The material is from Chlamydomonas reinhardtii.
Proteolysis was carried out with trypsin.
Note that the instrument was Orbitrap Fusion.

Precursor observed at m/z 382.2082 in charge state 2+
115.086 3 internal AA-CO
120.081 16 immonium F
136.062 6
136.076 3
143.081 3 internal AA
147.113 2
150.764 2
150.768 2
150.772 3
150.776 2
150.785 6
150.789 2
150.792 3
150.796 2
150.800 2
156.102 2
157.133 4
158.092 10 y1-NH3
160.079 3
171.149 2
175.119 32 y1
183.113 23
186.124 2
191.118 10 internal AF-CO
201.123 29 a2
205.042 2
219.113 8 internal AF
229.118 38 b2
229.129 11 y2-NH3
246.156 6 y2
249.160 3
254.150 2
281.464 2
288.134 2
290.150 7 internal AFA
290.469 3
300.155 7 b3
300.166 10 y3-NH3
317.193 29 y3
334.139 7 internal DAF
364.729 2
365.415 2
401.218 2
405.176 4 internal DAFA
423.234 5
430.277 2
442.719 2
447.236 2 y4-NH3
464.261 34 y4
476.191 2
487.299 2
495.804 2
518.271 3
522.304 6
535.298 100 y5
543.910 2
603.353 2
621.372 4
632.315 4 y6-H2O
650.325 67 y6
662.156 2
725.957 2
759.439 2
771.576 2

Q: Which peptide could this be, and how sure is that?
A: LDAFAAR (confidence 99%)